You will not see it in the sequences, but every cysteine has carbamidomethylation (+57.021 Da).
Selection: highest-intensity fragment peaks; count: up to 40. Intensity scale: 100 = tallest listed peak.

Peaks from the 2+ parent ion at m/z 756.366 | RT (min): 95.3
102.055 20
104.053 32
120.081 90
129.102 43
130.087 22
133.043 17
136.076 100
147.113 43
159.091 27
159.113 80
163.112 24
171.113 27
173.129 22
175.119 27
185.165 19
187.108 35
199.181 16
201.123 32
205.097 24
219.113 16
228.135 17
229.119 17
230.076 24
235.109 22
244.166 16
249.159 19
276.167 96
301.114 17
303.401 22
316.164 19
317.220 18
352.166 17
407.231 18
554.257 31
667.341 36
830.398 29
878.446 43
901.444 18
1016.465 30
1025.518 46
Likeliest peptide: SVDNAFGMLMEGLK, probability 85% / none of these, probability 15%
Chemical formula: C65H106N16O21S2; Calculated mass: 1510.7160 Da; Share of listed intensity explained: 39%; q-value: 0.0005; Protein match: Ectonucleotide pyrophosphatase/phosphodiesterase family member 3 (Enpp3, Q6DYE8); Location: 344-357; Precursor neutral mass: 1510.717 Da
Fragment annotation:
immonium E	102.06
immonium M	104.05
immonium F	120.08
y1-H2O	129.10
y1-NH3	130.09
y1	147.11
a2	159.11
b2	187.11
int DNA	301.11
y3	317.22
y8	878.45
y9	1025.52

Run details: Organisms in this study: Homo sapiens and Mus musculus. Enzymatic digestion was performed using trypsin. Spectra were acquired by HCD fragmentation.